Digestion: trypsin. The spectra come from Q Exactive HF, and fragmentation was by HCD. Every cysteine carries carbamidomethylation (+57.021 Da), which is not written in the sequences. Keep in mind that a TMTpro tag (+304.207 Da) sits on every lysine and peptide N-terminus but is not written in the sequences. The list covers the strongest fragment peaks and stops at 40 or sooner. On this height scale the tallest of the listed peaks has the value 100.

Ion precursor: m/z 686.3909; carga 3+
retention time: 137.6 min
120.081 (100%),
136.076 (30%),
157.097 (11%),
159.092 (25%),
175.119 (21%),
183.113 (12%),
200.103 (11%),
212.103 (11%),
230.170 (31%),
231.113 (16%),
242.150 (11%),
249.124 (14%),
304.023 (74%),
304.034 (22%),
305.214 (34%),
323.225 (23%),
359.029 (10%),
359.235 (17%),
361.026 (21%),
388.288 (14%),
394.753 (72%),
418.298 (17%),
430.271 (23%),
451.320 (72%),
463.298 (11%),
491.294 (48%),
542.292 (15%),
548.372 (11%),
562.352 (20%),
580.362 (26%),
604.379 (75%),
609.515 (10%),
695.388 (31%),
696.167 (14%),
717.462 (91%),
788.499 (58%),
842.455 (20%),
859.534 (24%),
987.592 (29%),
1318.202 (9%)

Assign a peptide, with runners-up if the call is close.
1. WLLAAAGVEFDEK: near certain

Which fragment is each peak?
- 120.081: Imm-F
- 157.097: internal GV
- 159.092: Imm-W
- 200.103: internal AAG
- 305.214: cleaved tag
- 451.320: y1
- 463.298: a1
- 491.294: b1
- 562.352: y2-H2O
- 580.362: y2
- 604.379: b2
- 695.388: y3
- 717.462: b3
- 788.499: b4
- 842.455: y4
- 859.534: b5
- 987.592: b7

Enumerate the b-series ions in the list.
b1, b2, b3, b4, b5 and b7.